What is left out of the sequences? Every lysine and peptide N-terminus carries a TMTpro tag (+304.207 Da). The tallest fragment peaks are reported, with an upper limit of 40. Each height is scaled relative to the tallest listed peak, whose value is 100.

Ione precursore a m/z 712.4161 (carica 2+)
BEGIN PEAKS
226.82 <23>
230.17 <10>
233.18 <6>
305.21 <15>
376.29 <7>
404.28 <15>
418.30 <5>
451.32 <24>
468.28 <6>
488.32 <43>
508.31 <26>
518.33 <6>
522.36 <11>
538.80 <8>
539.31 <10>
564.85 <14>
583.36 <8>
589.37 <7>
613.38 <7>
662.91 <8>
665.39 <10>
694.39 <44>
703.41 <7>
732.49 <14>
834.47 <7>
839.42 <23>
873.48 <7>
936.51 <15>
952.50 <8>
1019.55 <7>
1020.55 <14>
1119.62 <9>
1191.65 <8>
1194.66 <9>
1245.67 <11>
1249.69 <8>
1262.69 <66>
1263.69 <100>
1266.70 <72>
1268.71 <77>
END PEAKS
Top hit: GGVFVGDLSLR
Certainty: 0.90
Formula: C58[13C]7H107N15[15N]2O18
Monoisotopic mass: 1422.8156 Da
Cleavages seen: 3 of 10
Protein's organism: Bdellovibrio bacteriovorus
Observed mass: 1422.818 Da
Residues whose order the peaks leave open: G1-V3, V5-D7, L8-R11
Labelled peaks: 305.21 (tag ion); 488.32 (y4); 518.33 (b3); 665.39 (b4); 703.41 (parent-H2O++); 936.51 (b7)

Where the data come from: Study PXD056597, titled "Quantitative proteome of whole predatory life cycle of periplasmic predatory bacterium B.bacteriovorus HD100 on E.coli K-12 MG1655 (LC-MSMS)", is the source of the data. The sample derives from Bdellovibrio bacteriovorus HD100. Experimental condition: strain: HD100 and K-12 MG1655; material: cell pellet; genotype: wild type; medium: Ca/HEPES buffer. Proteins were subjected to digestion with trypsin. Source instrument: Orbitrap Fusion Lumos.